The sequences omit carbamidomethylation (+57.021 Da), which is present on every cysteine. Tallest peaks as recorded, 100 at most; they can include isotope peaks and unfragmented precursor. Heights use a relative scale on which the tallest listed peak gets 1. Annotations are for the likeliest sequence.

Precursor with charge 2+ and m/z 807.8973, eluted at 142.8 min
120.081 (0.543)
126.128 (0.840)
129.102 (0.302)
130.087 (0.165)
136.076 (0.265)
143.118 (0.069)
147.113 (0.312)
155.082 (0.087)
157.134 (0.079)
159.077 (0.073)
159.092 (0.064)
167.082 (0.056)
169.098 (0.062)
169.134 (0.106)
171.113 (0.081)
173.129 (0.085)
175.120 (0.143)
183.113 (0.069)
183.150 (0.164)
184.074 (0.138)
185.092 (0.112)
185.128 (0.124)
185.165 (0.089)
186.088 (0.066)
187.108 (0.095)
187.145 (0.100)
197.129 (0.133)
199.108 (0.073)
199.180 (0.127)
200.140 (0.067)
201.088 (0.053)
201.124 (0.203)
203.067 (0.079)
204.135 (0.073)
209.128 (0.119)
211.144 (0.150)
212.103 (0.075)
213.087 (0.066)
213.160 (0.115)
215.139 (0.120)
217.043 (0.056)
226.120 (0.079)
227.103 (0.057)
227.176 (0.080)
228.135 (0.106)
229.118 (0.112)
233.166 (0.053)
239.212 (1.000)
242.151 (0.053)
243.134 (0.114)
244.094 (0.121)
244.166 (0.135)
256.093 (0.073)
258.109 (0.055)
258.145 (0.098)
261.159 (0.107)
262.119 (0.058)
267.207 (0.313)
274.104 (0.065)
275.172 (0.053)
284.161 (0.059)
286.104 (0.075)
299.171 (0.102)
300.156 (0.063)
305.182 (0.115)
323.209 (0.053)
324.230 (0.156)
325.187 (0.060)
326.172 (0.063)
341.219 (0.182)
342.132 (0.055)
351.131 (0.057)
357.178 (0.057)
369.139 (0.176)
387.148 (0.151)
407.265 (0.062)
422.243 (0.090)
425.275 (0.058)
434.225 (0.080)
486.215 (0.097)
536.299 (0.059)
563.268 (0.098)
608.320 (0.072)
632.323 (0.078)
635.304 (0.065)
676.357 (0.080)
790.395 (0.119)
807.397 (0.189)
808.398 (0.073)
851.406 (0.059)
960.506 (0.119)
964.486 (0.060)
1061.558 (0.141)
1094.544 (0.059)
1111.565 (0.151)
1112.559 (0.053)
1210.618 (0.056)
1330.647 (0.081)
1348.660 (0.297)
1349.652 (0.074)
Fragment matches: {"120.081": "immonium F", "129.102": "y1-H2O", "130.087": "y1-NH3", "147.113": "y1", "159.092": "immonium W", "203.067": "b2", "258.145": "y2-NH3", "275.172": "y2", "286.104": "b3-H2O", "387.148": "b4-H2O", "422.243": "y3", "608.320": "y4", "851.406": "y6", "964.486": "y7", "1111.565": "y8", "1112.559": "y8 13C", "1210.618": "y9"}
Potential peptides:
  DSTTVFLDQWFQK [firm, 99%]
Molecular formula: C75H107N17O23 | Precursor error: +4.6 ppm | Bonds covered: 9 of 12 | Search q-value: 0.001 | Order not shown by the fragments: D1-S2, D8-Q9

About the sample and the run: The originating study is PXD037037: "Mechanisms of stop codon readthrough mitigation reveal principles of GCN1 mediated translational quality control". Species in the dataset: Caenorhabditis elegans and Homo sapiens. The digesting enzyme was trypsin. Acquisition: HCD on Q Exactive HF.